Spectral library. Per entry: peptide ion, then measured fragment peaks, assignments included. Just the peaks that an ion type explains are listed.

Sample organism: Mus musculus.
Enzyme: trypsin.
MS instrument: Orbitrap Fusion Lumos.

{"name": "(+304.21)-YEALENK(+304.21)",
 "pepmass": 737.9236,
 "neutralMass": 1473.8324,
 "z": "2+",
 "mass_to_charge": [136.075,305.214,440.282,451.319,468.277,565.362,569.325,597.320,640.362,668.357,694.405,781.441,807.488,878.525,910.483,1024.526],
 "height": [61,100,40,73,60,42,12,75,13,83,32,56,21,14,31,13],
 "ann": ["immonium Y","tag ion","a1","y1","b1","y2","a2","b2","a3","b3","y3","b4","y4","y5","b5","b6"]}
Estimated probability: 0.99

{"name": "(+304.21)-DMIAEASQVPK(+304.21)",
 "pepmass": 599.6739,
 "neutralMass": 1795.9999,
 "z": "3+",
 "mass_to_charge": [305.214,420.241,451.319,548.372,551.281,664.365,735.402,864.444,1004.502],
 "height": [28,9,100,58,23,38,38,20,8],
 "ann": ["tag ion","b1","y1","y2","b2","b3","b4","b5","b7-H2O"]}
Estimated probability: 0.99

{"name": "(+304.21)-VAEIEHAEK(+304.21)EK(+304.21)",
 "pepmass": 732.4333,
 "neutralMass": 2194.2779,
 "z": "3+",
 "mass_to_charge": [110.071,305.214,376.288,404.283,451.320,475.320,580.362,604.362,717.446,846.488,955.552,983.548,1183.625,1212.742,1349.800,2195.282],
 "height": [46,96,42,74,62,37,23,100,49,94,19,32,20,30,33,52],
 "ann": ["immonium H","tag ion","a1","b1","y1","b2","y2","b3","b4","b5","a6","b6","b8","y5","y6","p"]}
Estimated probability: 0.99

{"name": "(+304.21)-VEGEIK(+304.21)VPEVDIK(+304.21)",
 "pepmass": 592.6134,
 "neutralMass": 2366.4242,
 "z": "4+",
 "mass_to_charge": [305.214,404.282,441.197,451.319,505.331,533.325,564.403,590.346,679.430,691.393,719.388,778.498,832.472,1004.592,1236.779,1264.774,1363.842],
 "height": [63,23,15,100,8,16,33,17,21,13,74,12,12,12,15,81,15],
 "ann": ["tag ion","b1","internal PEVD","y1","a2","b2","y2","b3","y3","a4","b4","y4","b5","y6","a6","b6","b7"]}
Estimated probability: 0.99

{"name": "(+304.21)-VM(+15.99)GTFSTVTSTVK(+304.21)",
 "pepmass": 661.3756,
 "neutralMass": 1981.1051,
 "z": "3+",
 "mass_to_charge": [120.081,173.128,201.123,305.214,376.287,404.283,451.319,550.387,645.388,651.435,691.376,709.386,738.466,838.442,839.513,856.454,943.487,1026.521],
 "height": [17,3,4,15,3,11,100,12,5,5,24,21,6,7,5,11,4,9],
 "ann": ["immonium F","internal TV-CO","internal TV","tag ion","a1","b1","y1","y2","b4-CH4SO","y3","b4-H2O","b4","y4","b5-H2O","y5","b5","b6","b7-H2O"]}
Estimated probability: 0.99

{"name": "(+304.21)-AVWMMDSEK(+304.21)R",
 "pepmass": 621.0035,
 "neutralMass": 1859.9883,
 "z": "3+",
 "mass_to_charge": [159.091,175.119,305.214,376.251,475.319,661.399,823.495,1200.600,1386.683],
 "height": [31,54,100,61,65,33,72,32,56],
 "ann": ["immonium W","y1","tag ion","b1","b2","b3","y4","y7","y8"]}
Estimated probability: 0.99